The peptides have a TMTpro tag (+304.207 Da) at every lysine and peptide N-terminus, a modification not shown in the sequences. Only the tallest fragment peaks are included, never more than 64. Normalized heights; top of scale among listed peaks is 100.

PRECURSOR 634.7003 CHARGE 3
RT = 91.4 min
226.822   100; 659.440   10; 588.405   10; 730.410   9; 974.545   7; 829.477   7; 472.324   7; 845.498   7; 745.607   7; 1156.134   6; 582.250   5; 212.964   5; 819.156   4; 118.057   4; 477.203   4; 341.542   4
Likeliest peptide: IGLAADEVVEEALLR
Confidence: 0.99
Formula: C78[13C]7H145N19[15N]2O27
Calculated monoisotopic mass: 1901.0794 Da
Mass error: -0.2 ppm
Bond coverage: 7 of 14
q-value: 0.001
Observed mass: 1901.079 Da
Residues whose order the peaks leave open: I1-L3, A5-D6, A12-R15
Labelled peaks:
226.822   100 [n/a]; 659.440   10 [b4]; 588.405   10 [b3]; 730.410   9 [y6]; 974.545   7 [b7]; 829.477   7 [y7]; 472.324   7 [y4]; 845.498   7 [b6]; 745.607   7 [n/a]; 1156.134   6 [n/a]; 582.250   5 [n/a]; 212.964   5 [n/a]; 819.156   4 [n/a]; 118.057   4 [n/a]; 477.203   4 [n/a]; 341.542   4 [n/a]

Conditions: Protein digestion was performed with trypsin. Source instrument: Orbitrap Fusion Lumos.